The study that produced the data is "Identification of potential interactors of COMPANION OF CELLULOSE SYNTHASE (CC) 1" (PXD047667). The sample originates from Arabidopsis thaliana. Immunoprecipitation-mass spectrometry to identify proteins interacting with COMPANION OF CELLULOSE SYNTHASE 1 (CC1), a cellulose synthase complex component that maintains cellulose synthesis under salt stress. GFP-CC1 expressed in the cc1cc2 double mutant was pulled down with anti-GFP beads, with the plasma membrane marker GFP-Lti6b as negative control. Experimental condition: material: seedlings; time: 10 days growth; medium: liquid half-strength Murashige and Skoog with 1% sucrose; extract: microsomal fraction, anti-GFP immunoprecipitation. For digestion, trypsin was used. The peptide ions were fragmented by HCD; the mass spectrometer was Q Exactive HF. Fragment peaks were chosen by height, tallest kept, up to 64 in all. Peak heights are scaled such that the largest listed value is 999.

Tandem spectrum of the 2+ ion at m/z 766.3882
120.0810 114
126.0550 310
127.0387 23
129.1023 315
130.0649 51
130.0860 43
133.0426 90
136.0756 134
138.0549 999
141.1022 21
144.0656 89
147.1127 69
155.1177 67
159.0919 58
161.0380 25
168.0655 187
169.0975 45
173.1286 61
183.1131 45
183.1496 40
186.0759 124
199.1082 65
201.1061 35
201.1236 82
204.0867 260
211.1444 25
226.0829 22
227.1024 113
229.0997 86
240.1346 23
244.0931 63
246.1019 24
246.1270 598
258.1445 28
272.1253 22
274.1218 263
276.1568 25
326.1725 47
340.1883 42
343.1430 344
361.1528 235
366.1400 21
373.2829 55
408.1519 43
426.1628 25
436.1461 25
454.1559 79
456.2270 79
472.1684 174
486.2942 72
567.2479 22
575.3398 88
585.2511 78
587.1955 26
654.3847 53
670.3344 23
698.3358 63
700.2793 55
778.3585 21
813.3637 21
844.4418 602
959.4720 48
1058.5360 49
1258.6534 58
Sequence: C[Carbamidomethyl]LSIVDPGDSDIIK
Confidence: secure, 99%
PTMs: carbamidomethylation on C1
Calculated mass: 1530.7600 Da
Share of listed intensity explained: 45%
Bond coverage: 8 of 13
Peptide ends: one end was not made by the enzyme
Stretches of unproven order: C1-L2, P7-D9, S10-D11
Peak assignments: 129.10 = y1-H2O | 130.09 = y1-NH3 | 133.04 = a1 | 147.11 = y1 | 246.13 = a2 | 274.12 = b2 | 343.14 = b3-H2O | 361.15 = b3 | 373.28 = y3 | 456.23 = b4-H2O | 472.17 = int(PGDSD) | 575.34 = y5 | 585.25 = int(PGDSDI) | 844.44 = y8 | 959.47 = y9 | 1058.54 = y10 | 1258.65 = y12